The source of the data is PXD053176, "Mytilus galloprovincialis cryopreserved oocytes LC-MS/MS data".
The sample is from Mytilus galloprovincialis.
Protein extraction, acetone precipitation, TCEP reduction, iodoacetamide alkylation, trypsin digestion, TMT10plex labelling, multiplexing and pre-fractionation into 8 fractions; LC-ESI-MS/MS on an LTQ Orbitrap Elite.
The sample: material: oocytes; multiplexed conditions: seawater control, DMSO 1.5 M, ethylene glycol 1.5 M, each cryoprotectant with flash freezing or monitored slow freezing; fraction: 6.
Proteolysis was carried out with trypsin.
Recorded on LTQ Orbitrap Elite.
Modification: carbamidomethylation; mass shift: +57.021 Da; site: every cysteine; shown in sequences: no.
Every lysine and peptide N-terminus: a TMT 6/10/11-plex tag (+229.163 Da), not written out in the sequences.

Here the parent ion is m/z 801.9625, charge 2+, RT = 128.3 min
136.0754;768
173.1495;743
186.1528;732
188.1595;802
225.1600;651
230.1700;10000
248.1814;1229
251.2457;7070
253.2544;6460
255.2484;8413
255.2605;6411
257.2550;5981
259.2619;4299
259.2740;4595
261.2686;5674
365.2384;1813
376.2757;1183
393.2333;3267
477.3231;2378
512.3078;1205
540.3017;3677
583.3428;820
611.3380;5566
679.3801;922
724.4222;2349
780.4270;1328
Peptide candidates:
1. YFAIVTSDTK, 0.99
PTMs: only the fixed ones
Calculated mass: 1601.9071 Da
Share of listed intensity explained: 40%
Backbone bonds with an ion: 8 of 9
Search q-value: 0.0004
Precursor neutral mass: 1601.910 Da
Order not shown by the fragments: S7-D8
Matched peaks: immonium Y 136.0754, whole tag 230.1700, a1 365.2384, y1 376.2757, b1 393.2333, y2 477.3231, a2 512.3078, b2 540.3017, a3 583.3428, b3 611.3380, y4 679.3801, b4 724.4222, y5 780.4270